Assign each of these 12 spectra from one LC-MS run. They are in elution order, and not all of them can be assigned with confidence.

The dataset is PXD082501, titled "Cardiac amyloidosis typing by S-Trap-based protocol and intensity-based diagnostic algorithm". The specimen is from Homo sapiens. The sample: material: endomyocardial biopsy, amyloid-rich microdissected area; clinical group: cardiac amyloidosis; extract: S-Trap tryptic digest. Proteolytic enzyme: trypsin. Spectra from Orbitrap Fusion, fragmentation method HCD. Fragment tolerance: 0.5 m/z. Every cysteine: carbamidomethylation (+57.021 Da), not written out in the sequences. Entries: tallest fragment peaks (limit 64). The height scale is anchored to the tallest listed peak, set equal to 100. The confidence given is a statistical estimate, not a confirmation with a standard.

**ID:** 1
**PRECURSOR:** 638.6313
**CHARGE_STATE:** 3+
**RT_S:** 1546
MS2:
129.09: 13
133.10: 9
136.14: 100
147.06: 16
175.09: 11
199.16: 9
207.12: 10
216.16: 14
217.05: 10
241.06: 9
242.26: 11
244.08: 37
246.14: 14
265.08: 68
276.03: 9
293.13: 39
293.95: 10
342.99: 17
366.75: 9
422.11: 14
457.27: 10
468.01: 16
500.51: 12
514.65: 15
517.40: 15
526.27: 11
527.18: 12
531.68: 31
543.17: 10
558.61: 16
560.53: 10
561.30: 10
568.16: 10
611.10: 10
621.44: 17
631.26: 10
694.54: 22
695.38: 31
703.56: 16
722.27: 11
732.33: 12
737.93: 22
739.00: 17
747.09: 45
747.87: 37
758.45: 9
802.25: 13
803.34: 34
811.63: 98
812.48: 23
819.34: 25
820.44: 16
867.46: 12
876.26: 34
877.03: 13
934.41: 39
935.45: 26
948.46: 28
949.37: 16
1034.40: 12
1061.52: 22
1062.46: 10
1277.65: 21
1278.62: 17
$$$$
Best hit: YEESQSELESSQK[Methyl]EAR (0.75); alternatively YEESQSELESSQKE[Methyl]AR (0.15)
The site of the modification is ambiguous.
Measured neutral mass: 1912.872 Da
Ion assignments for the first candidate:
  175.09 y1
  246.14 y2
  517.40 y4
  732.33 y6
  366.75 y6^2
  819.34 y7
  948.46 y8
  1061.52 y9
  531.68 y9^2
  1277.65 y11
  703.56 y12^2
  747.09 y13^2
  811.63 y14^2
  876.26 y15^2
  293.13 b2
  422.11 b3
  265.08 a2
  136.14 Imm-Y
  820.44 y7+i
  949.37 y8+i
  1062.46 y9+i
  1278.62 y11+i

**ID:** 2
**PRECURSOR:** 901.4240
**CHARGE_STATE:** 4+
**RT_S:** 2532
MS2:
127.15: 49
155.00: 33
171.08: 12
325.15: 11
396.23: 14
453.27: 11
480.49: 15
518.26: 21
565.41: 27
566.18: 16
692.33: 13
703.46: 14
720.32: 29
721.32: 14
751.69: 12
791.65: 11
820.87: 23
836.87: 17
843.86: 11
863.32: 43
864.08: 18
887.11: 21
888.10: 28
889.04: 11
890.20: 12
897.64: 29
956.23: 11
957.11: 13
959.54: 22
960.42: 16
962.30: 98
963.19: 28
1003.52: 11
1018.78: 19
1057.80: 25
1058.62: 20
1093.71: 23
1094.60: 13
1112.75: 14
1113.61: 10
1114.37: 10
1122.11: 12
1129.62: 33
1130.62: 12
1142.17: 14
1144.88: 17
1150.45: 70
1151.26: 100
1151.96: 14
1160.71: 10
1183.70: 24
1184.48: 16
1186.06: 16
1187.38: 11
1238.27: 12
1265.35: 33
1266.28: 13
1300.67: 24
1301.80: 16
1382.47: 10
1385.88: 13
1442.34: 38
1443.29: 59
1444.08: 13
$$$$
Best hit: GPP[Oxidation]GPQGLP[Oxidation]GLAGTAGEP[Oxidation]GRDGNP[Oxidation]GSDGLP[Oxidation]GRDGSP[Oxidation]GGK (0.65); alternatively GP[Oxidation]PGPQGLP[Oxidation]GLAGTAGEP[Oxidation]GRDGNP[Oxidation]GSDGLP[Oxidation]GRDGSP[Oxidation]GGK (0.05)
The site of the modification is ambiguous.
Measured neutral mass: 3601.667 Da
Ion assignments for the first candidate:
  518.26 y6
  959.54 y10
  480.49 y10^2
  1129.62 y12
  565.41 y12^2
  836.87 y18^2
  1057.80 y22^2
  1122.11 y23^2
  1186.06 y25^2
  1265.35 y27^2
  843.86 y27^3
  1300.67 y28^2
  1385.88 y30^2
  1442.34 y31^2
  1018.78 y33^3
  1093.71 y35^3
  155.00 b2
  325.15 b4
  720.32 b8
  1003.52 b11
  957.11 b21-18^2
  127.15 a2
  692.33 a8
  1150.45 y24^2 or y37^3
  721.32 b8+i
  960.42 y10+i
  1130.62 y12+i

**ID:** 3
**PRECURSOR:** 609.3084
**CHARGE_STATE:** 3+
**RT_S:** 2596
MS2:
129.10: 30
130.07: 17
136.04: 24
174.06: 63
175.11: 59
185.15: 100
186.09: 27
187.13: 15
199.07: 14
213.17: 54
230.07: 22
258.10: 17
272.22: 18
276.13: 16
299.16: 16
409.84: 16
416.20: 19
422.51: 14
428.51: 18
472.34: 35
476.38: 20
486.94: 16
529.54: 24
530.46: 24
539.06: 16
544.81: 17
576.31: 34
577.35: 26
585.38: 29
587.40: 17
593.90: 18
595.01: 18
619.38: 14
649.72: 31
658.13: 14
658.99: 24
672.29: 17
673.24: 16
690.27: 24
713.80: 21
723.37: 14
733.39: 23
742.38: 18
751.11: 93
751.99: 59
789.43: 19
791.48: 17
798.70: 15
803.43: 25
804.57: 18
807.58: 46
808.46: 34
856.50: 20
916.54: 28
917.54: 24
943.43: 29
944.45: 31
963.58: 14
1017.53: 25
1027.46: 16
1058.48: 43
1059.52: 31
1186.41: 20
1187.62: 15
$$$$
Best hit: no reliable match
Measured neutral mass: 1824.903 Da

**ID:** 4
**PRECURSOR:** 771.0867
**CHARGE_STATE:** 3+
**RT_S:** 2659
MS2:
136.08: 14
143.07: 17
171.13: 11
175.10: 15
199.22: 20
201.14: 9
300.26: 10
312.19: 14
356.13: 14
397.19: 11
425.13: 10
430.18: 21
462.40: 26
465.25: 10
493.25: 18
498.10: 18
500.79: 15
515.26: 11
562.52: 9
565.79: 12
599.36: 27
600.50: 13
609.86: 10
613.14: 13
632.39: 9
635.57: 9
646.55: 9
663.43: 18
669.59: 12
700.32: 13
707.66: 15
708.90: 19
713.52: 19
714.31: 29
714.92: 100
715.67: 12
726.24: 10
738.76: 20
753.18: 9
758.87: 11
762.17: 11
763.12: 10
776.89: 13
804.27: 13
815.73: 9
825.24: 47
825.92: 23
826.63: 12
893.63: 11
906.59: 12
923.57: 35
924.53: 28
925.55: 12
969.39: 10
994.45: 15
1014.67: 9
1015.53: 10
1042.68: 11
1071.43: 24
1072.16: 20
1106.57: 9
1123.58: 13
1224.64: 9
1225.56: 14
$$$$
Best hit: VAPEEHPTLLTEAPLNPK[Methyl]ANR (0.85)
Calculated monoisotopic mass: 2310.2332 Da
Bond coverage: 15 of 20
Measured neutral mass: 2310.238 Da
Order not fixed by the main ion series: V1-A2, P3-E4, P17-N20
Ion assignments:
  175.10 y1
  599.36 y5
  300.26 y5^2
  713.52 y6
  826.63 y7
  923.57 y8
  462.40 y8^2
  994.45 y9
  1123.58 y10
  562.52 y10^2
  1224.64 y11
  613.14 y11^2
  669.59 y12^2
  726.24 y13^2
  776.89 y14^2
  825.24 y15^2
  893.63 y16^2
  1071.43 y19^2
  171.13 b2
  397.19 b4
  663.43 b6
  906.59 y8-17
  143.07 a2
  1106.57 y20^2 or y10-17
  600.50 y5+i

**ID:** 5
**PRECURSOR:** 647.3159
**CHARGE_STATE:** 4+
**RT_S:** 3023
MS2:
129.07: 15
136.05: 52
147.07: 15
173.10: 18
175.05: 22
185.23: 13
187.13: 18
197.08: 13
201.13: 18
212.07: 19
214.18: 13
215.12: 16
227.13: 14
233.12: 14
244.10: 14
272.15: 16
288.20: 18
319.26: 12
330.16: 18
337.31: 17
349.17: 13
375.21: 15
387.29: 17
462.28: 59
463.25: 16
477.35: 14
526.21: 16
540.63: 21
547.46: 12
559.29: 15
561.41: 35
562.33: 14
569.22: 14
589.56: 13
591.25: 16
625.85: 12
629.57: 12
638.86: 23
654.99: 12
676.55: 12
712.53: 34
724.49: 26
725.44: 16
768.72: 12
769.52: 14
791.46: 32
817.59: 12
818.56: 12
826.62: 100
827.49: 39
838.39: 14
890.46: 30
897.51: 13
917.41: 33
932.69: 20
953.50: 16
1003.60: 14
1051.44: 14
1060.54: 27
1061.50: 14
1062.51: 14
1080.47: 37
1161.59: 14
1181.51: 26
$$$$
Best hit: TDLNHENLK[Methyl]GGDDLDPNYVLSSR (0.30); alternatively TDLNHE[Methyl]NLKGGDDLDPNYVLSSR (0.30); alternatively TD[Methyl]LNHENLKGGDDLDPNYVLSSR (0.15); alternatively TDLNHENLKGGD[Methyl]DLDPNYVLSSR (0.05)
The site of the modification is ambiguous.
Source protein: Creatine kinase M-type (CKM, P06732)
Residues: 108-130
Species: Homo sapiens
Measured neutral mass: 2585.234 Da
Ion assignments for the first candidate:
  175.05 y1
  349.17 y3
  462.28 y4
  561.41 y5
  724.49 y6
  838.39 y7
  1003.60 y18^2
  330.16 b3
  540.63 b9^2
  654.99 b12^2
  712.53 b13^2
  826.62 b15^2
  244.10 y2-18
  136.05 Imm-Y
  463.25 y4+i
  562.33 y5+i

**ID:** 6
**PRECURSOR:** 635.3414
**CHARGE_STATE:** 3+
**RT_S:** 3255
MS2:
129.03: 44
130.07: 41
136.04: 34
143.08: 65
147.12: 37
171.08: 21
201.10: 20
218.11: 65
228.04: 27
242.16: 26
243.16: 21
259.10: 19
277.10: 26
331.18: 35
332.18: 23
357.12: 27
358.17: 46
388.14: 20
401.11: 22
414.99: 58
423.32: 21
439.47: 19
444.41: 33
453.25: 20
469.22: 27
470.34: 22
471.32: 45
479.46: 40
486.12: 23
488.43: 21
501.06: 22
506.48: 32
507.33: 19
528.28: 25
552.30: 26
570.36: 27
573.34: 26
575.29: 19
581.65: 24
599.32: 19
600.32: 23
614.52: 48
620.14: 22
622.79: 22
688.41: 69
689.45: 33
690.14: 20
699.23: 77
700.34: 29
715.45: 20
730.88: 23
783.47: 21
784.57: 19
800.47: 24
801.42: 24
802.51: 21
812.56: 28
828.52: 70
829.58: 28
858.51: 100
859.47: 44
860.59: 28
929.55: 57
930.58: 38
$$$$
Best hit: VK[Methyl]NLTEEM[Oxidation]AGLDEIIAK (0.85)
Calculated monoisotopic mass: 1902.9972 Da
Bond coverage: 13 of 16
Measured neutral mass: 1903.002 Da
Order not fixed by the main ion series: V1-K2, N3-L4, G10-L11
Ion assignments:
  147.12 y1
  218.11 y2
  331.18 y3
  444.41 y4
  573.34 y5
  688.41 y6
  858.51 y8
  929.55 y9
  242.16 b2
  469.22 b4
  570.36 b5
  699.23 b6
  828.52 b7
  414.99 b7^2
  488.43 b8^2
  730.88 b13^2
  129.03 y1-18
  201.10 y2-17
  783.47 y7-18
  800.47 a7
  552.30 b10^2 or b5-18
  689.45 y6+i
  700.34 b6+i
  829.58 b7+i
  859.47 y8+i
  930.58 y9+i

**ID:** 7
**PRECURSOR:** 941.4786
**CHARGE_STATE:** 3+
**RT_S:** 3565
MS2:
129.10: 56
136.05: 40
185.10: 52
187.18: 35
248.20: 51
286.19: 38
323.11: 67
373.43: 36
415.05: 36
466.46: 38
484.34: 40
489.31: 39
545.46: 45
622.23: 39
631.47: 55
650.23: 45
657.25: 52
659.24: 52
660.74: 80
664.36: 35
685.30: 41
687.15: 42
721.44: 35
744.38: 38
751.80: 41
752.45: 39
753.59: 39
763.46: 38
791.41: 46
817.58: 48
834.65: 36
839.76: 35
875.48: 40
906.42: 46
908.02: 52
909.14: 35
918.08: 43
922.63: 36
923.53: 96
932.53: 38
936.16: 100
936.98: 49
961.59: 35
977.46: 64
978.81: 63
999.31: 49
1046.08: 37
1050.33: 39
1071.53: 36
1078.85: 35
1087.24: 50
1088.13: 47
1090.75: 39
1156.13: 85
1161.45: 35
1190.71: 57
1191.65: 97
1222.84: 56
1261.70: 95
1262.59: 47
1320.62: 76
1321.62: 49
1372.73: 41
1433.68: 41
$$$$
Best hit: ALQEAHQQALDDLQAEEDK[Methyl]VNTLTK (0.80)
Measured neutral mass: 2821.414 Da
Ion assignments:
  248.20 y2
  817.58 y7
  932.53 y8
  1190.71 y10
  1261.70 y11
  751.80 y13^2
  923.53 y16^2
  1087.24 y19^2
  918.08 y24^3
  185.10 b2
  906.42 b8
  977.46 b9
  489.31 b9^2
  1320.62 b12
  660.74 b12^2
  1433.68 b13
  129.10 y1-18
  1262.59 y11+i
  1321.62 b12+i

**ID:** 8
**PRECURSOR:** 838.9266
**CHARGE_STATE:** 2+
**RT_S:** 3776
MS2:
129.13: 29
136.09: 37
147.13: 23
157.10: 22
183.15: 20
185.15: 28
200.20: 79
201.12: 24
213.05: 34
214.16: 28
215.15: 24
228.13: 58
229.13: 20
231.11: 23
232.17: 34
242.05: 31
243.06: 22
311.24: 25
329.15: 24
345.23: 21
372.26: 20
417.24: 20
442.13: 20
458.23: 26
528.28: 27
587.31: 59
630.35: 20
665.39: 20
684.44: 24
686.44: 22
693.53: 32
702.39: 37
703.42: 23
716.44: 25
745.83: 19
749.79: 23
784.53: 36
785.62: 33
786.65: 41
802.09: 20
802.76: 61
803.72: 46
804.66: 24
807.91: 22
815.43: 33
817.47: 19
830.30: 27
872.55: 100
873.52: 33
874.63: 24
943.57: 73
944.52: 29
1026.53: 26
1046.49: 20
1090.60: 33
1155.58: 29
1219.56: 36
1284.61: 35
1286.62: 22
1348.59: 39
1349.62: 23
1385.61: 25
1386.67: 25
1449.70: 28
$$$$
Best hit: unidentified
Measured neutral mass: 1675.839 Da

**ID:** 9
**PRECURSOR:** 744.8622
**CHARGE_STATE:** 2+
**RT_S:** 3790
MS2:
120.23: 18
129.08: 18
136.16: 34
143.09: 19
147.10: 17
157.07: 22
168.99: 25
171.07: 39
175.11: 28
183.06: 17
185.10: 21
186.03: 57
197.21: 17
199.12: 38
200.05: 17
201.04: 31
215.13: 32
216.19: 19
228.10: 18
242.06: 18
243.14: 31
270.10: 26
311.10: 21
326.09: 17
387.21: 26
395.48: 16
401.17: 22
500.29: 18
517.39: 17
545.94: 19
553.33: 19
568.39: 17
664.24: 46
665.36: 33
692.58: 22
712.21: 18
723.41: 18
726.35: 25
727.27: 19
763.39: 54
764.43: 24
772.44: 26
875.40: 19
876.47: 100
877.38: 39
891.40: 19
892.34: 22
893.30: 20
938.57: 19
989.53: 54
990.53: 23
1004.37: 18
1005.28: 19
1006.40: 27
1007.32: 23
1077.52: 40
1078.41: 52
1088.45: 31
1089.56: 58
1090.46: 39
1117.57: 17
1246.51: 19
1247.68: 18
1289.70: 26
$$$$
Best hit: ANLLANN[Deamidated]EYYFR (0.65); alternatively ANLLAN[Deamidated]NEYYFR (0.30)
The site of the modification is ambiguous.
Source protein: Titin (TTN, Q8WZ42)
Residues: 18989-19000
Species: Homo sapiens
Measured neutral mass: 1487.710 Da
Ion assignments for the first candidate:
  175.11 y1
  892.34 y6
  1006.40 y7
  1077.52 y8
  186.03 b2
  712.21 b7
  1004.37 b9
  157.07 y1-18
  875.40 y6-17
  168.99 b2-17
  120.23 Imm-F
  136.16 Imm-Y

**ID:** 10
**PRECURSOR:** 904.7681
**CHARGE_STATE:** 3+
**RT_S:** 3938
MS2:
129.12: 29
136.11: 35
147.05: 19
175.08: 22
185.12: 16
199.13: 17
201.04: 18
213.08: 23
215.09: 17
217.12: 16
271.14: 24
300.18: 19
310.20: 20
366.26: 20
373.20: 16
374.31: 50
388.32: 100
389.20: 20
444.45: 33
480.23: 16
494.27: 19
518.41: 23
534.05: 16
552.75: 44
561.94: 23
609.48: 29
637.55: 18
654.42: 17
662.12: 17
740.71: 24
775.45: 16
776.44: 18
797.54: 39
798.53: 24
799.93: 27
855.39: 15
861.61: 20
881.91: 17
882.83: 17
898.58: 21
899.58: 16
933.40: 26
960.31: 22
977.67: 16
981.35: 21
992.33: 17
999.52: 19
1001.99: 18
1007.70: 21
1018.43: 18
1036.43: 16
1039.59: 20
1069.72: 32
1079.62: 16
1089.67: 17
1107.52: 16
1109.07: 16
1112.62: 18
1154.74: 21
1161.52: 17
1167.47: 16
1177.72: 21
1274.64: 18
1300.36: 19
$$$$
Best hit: RSEAPPHIFSISDNAYQYMLTDR isolated at M+1 (0.75)
Measured neutral mass: 2711.282 Da (M+1 peak)
Ion assignments:
  175.08 y1
  1089.67 y8
  1274.64 y10
  373.20 b3
  444.45 b4
  775.45 b7
  388.32 b7^2
  561.94 b10^2
  662.12 b12^2
  480.23 b13^3
  776.44 b14^2
  374.31 y3-17
  609.48 b11-18^2
  1007.70 a9
  518.41 b9^2 or b14^3
  1161.52 b20^2 or y20-18^2
  898.58 p-18^3
  136.11 Imm-Y

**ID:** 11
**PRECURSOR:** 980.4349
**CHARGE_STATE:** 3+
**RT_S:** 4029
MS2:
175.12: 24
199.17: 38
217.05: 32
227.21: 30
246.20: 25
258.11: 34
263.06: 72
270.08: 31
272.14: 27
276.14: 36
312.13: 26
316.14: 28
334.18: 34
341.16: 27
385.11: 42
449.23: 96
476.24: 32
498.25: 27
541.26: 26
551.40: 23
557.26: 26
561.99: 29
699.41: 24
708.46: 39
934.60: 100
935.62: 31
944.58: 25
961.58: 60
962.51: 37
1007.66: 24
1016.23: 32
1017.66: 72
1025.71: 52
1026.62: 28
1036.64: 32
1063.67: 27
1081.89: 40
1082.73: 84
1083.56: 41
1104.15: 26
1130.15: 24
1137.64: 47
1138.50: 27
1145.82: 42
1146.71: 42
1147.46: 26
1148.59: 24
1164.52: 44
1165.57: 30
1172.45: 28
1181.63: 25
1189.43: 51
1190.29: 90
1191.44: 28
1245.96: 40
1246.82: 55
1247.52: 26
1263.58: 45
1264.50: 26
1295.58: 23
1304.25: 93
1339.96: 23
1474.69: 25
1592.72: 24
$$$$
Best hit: M[Oxidation]DADLSQLQTEVEEAVQECRN[Deamidated]AEEK (0.95)
Calculated monoisotopic mass: 2938.2808 Da
Bond coverage: 14 of 24
Source protein: Myosin-7 (MYH7, P12883)
Residues: 1730-1754
Species: Homo sapiens
Measured neutral mass: 2938.283 Da
Order not fixed by the main ion series: M1-D2, T10-V12, E13-A15, E18-N21, A22-E23, E24-K25
Ion assignments:
  276.14 y2
  476.24 y4
  1036.64 y8
  1164.52 y9
  1263.58 y10
  1592.72 y13
  961.58 y16^2
  1025.71 y17^2
  1081.89 y18^2
  1145.82 y19^2
  1189.43 y20^2
  1245.96 y21^2
  263.06 b2
  334.18 b3
  449.23 b4
  316.14 b3-18
  1165.57 y9+i
  1264.50 y10+i

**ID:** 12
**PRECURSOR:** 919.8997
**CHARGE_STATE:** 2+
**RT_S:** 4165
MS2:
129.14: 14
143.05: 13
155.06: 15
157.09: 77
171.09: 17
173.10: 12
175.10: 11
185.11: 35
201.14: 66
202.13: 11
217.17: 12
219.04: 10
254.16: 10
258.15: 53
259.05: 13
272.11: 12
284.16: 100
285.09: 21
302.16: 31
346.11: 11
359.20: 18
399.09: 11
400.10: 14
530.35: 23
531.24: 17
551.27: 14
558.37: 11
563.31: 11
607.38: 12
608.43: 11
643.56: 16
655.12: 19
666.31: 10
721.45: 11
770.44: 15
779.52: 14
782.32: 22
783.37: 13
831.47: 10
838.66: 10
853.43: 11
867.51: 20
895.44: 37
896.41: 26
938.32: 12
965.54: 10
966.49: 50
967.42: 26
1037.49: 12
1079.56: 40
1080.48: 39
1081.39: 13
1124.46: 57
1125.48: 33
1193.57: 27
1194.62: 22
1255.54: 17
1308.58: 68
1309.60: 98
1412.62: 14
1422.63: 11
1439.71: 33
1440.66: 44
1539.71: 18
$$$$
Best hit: AISEELDHALNDMT[Phospho]SI (0.65); alternatively AISEELDHALNDMTS[Phospho]I (0.30)
The site of the modification is ambiguous.
Measured neutral mass: 1837.785 Da
Ion assignments for the first candidate:
  219.04 y2
  400.10 y3
  531.24 y4
  1309.60 y11
  185.11 b2
  272.11 b3
  530.35 b5
  895.44 b8
  966.49 b9
  1079.56 b10
  1193.57 b11
  1308.58 b12
  1439.71 b13
  201.14 y2-18
  302.16 y3-98
  254.16 b3-18
  1422.63 b13-17
  157.09 a2
  896.41 b8+i
  967.42 b9+i
  1194.62 b11+i